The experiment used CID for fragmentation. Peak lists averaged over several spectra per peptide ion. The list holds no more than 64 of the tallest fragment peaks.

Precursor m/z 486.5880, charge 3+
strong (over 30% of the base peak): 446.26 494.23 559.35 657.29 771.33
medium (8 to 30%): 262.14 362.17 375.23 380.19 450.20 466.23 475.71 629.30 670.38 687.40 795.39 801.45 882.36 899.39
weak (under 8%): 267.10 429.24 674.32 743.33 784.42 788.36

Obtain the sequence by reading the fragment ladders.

Precursor: m/z 486.5880; charge: 3+; neutral mass: 1456.742 Da.

The y ladder begins at 19.018 (water plus a proton) and is read from the C-terminus:
y2 262.14: +243.12 = a mass that would fit D + K, or R + S
y3 375.23: +113.09 = L/I
y4 446.26: +71.03 = A
y5 559.35: +113.09 = L/I
y6 687.40: +128.05 = Q
y7 801.45: +114.05 = N
Interval from the last y ion to the full peptide (MH+): 656.30 = a gap, left open

Take a proton (1.007) as the start and read the b series from the N-terminus:
b2 267.10: +266.09 = a mass that would fit E + H
b3 380.19: +113.09 = L/I
b4 494.23: +114.04 = N
b5 657.29: +163.06 = Y
b6 771.33: +114.04 = N
b7 899.39: +128.06 = Q

Combined: [266.09 Da]LNYNQLAL[243.12 Da]. These steps give only the mass of each gap. L = Leu or Ile.

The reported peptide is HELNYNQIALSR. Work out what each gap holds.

Gap 266.09 -> HE (266.102)
Gap 243.12 -> SR (243.133)
The peptide's calculated mass is 1456.742 Da.

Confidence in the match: secure
Ions assigned:
y2	262.14
b2	267.10
b3-H2O	362.17
y3	375.23
b3	380.19
y4-NH3	429.24
y4	446.26
b7++	450.20
a4	466.23
b4	494.23
y5	559.35
a5	629.30
b5	657.29
y6-NH3	670.38
y6	687.40
a6	743.33
b6	771.33
y7-NH3	784.42
y7	801.45
b7-NH3	882.36
b7	899.39